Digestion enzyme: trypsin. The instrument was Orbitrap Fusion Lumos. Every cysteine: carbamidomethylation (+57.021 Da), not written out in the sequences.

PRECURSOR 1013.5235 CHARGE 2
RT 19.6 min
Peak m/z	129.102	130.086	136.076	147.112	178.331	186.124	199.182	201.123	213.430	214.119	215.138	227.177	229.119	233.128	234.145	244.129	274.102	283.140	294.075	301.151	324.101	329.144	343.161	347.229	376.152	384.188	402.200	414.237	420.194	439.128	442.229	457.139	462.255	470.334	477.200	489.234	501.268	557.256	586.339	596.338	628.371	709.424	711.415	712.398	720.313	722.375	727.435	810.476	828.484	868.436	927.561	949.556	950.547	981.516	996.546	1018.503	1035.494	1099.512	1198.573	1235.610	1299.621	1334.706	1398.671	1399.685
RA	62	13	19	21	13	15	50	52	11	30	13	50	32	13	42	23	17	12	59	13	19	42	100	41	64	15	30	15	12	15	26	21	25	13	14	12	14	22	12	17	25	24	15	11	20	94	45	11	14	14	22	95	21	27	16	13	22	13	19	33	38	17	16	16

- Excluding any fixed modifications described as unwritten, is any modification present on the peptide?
  Yes. Mods: oxidation on M11.

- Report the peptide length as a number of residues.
  Number of residues: 18.

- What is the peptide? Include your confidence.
  ILTGDKVTVEM[+15.9949]TPYDLSK (99%)

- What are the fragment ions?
  y1-H2O = 129.102, y1-NH3 = 130.086, imm. Y = 136.076, y1 = 147.112, a2 = 199.182, b2 = 227.177, y2 = 234.145, TGD internal = 274.102, GDK internal = 301.151, y3 = 347.229, VEM[+15.9949] internal = 376.152, TGDK internal = 402.200, y4 = 462.255, TVEM[+15.9949] internal = 477.200, PYDL internal = 489.234, b6 = 628.371, b7-H2O = 709.424, y6 = 722.375, b7 = 727.435, b8-H2O = 810.476, b8 = 828.484, b9 = 927.561, y9 = 1099.512, y10 = 1198.573, y11 = 1299.621, y12 = 1398.671, y12 13C = 1399.685

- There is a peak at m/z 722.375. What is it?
  That's y6 at m/z 722.375, in other words the last 6 residues (PYDLSK), charge 1+.

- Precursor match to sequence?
  Theory gives m/z 1013.5243; the error is then -0.8 ppm.

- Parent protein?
  Translation initiation factor IF-1 (infA, P65128), residues 47 to 64.

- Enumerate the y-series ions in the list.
  y1, y2, y3, y4, y6, y9, y10, y11 and y12.